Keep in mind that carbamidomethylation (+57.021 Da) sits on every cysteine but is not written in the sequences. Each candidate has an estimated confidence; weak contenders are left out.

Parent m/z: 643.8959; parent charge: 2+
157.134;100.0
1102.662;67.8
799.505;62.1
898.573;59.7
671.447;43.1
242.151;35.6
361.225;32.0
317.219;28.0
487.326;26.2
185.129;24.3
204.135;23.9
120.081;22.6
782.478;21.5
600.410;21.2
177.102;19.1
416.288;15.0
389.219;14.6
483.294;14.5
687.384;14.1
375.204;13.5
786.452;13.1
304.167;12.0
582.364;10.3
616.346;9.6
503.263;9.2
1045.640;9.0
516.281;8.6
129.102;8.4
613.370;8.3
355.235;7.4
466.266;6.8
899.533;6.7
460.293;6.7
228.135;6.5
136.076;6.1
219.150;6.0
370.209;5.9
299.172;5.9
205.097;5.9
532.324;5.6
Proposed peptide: AIGFVQAIAVIGK
ID confidence: near certain, 99%
Modifications: none
Theoretical neutral mass: 1285.7758 Da
Matched intensity: 87%
Bond coverage: 10 of 12
Species: Pisum sativum
Measured neutral mass: 1285.777 Da
Order taken from the database: A1-I2, G12-K13
Ion assignments:
120.08	imm. F
129.10	y1-H2O+
157.13	a2+
177.10	int(GF-CO)
185.13	b2+
204.14	y2+
205.10	int(GF)
228.14	int(VQ)
242.15	b3+
299.17	int(VQA)
304.17	int(GFV)
317.22	y3+
355.24	int(AIAV)
361.23	a4+
375.20	int(FVQ)
389.22	b4+
416.29	y4+
487.33	y5+
600.41	y6+
616.35	b6+
671.45	y7+
687.38	b7+
782.48	y8-NH3+
799.51	y8+
898.57	y9+
1045.64	y10+
1102.66	y11+

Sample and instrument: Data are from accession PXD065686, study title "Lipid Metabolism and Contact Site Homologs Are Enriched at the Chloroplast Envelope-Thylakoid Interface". The sample was taken from Lathyrus oleraceus. The peptides come from proteins digested with trypsin. The instrument used was Orbitrap Eclipse.